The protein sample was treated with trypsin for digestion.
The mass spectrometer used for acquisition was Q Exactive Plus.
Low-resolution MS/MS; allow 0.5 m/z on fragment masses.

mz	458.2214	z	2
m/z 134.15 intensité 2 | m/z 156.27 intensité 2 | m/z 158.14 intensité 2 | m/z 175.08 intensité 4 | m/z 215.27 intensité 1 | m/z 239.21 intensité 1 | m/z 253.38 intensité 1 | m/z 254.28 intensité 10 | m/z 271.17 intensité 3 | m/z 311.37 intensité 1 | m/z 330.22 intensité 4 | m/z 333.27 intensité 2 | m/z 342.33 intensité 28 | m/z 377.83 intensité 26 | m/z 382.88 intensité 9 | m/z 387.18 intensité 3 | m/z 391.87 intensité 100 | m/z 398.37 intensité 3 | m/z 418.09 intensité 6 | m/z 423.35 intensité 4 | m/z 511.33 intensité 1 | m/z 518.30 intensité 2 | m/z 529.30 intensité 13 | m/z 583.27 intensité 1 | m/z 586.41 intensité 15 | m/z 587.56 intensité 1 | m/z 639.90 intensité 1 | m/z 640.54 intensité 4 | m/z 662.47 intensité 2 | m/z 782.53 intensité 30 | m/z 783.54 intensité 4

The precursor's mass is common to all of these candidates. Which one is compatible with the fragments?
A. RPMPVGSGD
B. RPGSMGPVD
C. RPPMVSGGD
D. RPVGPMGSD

Final answer: B, RPGSMGPVD.

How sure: 99%
Fragment annotation:
mz,ion
134.15,y1
330.22,y3
387.18,y4
518.30,y5
254.28,b2
398.37,b4
529.30,b5
586.41,b6
342.33,b7++
782.53,b8
391.87,b8++
511.33,b5-H2O
382.88,b8-H2O++
587.56,b6 isotope
783.54,b8 isotope